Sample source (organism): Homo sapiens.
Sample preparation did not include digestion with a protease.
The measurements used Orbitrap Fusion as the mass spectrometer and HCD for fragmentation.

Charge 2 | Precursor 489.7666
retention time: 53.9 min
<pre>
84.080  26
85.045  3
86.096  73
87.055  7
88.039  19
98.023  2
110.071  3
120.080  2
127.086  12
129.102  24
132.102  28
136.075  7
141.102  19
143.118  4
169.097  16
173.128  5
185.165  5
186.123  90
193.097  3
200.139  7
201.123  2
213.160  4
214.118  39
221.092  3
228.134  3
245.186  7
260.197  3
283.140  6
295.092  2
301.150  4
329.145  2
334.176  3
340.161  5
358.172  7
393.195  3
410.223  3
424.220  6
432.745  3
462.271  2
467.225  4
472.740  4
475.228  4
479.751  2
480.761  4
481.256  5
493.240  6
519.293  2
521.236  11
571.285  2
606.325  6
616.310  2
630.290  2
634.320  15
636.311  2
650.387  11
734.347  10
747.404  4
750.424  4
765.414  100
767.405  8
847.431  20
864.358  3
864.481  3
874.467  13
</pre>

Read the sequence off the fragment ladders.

Precursor m/z 489.7666, charge 2+, neutral mass 977.519 Da.

Starting from water plus a proton (19.018), the y series reads from the C-terminus:
y1 132.102: +113.084 = L/I
y2 245.186: +113.084 = L/I
y(n) 650.387: +405.201 = unidentified residues
y(n) 765.414: +115.027 = D
y(n) 864.481: +99.067 = V
From the final y ion to the whole peptide (MH+): 114.04 = N

Start at 1.007 (a proton) and follow the b series from the N-terminus:
b2 214.118: +213.111 = perhaps G + R, or N + V (order unknown)
b3 329.145: +115.027 = D
b(n) 571.285: +242.140 = perhaps E + L/I, or K + N (order unknown)
b(n) 734.347: +163.062 = Y
b(n) 847.431: +113.084 = L/I
Beyond the last b ion, up to the whole peptide (MH+, less water): 113.08 = L/I

Reading, N- to C-terminus: NVD[242.140 Da]YLL (unresolved stretches are given as masses). L is written for L/I.

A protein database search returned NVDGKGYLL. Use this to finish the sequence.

GKG weighs 242.138, for the gap of 242.140.
The whole peptide comes to 977.518 Da, against 977.519 measured.

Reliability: 99%
Ions assigned: Imm-K-NH3 at 84.080, Imm-L/I at 86.096, a1 at 87.055, Imm-D at 88.039, y1 at 132.102, Imm-Y at 136.075, a2 at 186.123, internal-GY-CO at 193.097, b2 at 214.118, internal-GY at 221.092, y2 at 245.186, a3 at 301.150, b3 at 329.145, internal-GYL at 334.176, internal-DGKG at 358.172, b8++ at 424.220, y8++ at 432.745, internal-KGYL at 462.271, precursor-H2O++ at 480.761, precursor-NH3++ at 481.256, b6 at 571.285, y6 at 650.387, b7 at 734.347, y7-H2O at 747.404, y7 at 765.414, b8 at 847.431, y8 at 864.481